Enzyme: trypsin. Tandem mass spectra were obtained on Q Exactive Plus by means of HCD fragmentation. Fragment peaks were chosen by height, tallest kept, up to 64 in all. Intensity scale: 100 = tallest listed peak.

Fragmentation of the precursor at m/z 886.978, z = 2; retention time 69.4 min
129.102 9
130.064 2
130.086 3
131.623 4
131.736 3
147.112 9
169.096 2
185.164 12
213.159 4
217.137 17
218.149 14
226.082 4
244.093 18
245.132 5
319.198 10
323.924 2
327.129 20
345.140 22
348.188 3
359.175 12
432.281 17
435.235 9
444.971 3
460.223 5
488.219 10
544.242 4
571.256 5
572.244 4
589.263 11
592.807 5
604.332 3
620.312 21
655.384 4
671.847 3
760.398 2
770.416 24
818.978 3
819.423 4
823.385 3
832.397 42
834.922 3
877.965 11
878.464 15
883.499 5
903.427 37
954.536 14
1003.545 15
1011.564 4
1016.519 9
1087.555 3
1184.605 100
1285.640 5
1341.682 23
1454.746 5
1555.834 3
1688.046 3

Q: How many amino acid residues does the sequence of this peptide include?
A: Length: 18 residues.

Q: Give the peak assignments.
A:
147.112	y1
218.149	y2
319.198	y3
432.281	y4
604.332	y6
819.423	y9
1003.545	y11
655.384	b6
770.416	b7
883.499	b8
954.536	b9
1011.564	b10
1341.682	b14
1454.746	b15
1555.834	b16
129.102	y1-H2O
130.086	y1-NH3
877.965	parent-H2O++
878.464	parent-NH3++

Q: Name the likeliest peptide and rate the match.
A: RGQTVLDLAGGTGDLTAK
Conf.: 99%

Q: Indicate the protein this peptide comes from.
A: Ubiquinone/menaquinone biosynthesis C-methyltransferase UbiE (ubiE, P0A888), residues 63 to 80.

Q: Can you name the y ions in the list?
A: y1, y2, y3, y4, y6, y9 and y11.

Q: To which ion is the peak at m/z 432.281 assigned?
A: You are looking at y4 at m/z 432.281, which corresponds to the last 4 residues (LTAK), charge 1+.